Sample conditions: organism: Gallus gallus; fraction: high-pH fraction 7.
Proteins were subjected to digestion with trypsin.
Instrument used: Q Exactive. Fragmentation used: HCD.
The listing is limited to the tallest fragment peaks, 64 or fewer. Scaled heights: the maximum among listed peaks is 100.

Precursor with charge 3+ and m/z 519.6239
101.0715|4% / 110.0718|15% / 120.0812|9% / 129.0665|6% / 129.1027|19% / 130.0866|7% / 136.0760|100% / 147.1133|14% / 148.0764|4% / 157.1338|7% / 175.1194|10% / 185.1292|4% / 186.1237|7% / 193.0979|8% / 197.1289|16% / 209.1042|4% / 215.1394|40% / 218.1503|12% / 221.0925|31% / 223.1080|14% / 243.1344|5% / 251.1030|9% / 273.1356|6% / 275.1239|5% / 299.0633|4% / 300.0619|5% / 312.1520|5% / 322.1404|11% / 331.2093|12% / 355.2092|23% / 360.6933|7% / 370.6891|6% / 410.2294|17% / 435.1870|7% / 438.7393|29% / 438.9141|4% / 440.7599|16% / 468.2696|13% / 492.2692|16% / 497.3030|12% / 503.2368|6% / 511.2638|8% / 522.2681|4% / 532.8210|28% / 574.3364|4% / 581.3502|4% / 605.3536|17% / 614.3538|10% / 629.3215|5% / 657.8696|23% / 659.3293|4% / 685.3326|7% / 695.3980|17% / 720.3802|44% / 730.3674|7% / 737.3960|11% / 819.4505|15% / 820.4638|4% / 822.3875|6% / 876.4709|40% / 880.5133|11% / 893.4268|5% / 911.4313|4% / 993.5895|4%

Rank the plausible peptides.
EISYAIK(+57.02)NIHGVR, 0.90

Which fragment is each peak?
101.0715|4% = ? / 110.0718|15% = immonium H / 120.0812|9% = ? / 129.0665|6% = ? / 129.1027|19% = ? / 130.0866|7% = ? / 136.0760|100% = immonium Y / 147.1133|14% = ? / 148.0764|4% = ? / 157.1338|7% = ? / 175.1194|10% = y1 / 185.1292|4% = ? / 186.1237|7% = ? / 193.0979|8% = ? / 197.1289|16% = ? / 209.1042|4% = ? / 215.1394|40% = a2 / 218.1503|12% = ? / 221.0925|31% = ? / 223.1080|14% = ? / 243.1344|5% = b2 / 251.1030|9% = ? / 273.1356|6% = ? / 275.1239|5% = ? / 299.0633|4% = ? / 300.0619|5% = ? / 312.1520|5% = ? / 322.1404|11% = internal SYA / 331.2093|12% = y3 / 355.2092|23% = ? / 360.6933|7% = ? / 370.6891|6% = ? / 410.2294|17% = ? / 435.1870|7% = ? / 438.7393|29% = ? / 438.9141|4% = y11+++ / 440.7599|16% = y7++ / 468.2696|13% = y4 / 492.2692|16% = ? / 497.3030|12% = y8++ / 503.2368|6% = ? / 511.2638|8% = ? / 522.2681|4% = ? / 532.8210|28% = y9++ / 574.3364|4% = ? / 581.3502|4% = y5 / 605.3536|17% = ? / 614.3538|10% = y10++ / 629.3215|5% = ? / 657.8696|23% = y11++ / 659.3293|4% = ? / 685.3326|7% = ? / 695.3980|17% = y6 / 720.3802|44% = ? / 730.3674|7% = ? / 737.3960|11% = ? / 819.4505|15% = ? / 820.4638|4% = ? / 822.3875|6% = ? / 876.4709|40% = ? / 880.5133|11% = y7 / 893.4268|5% = ? / 911.4313|4% = ? / 993.5895|4% = y8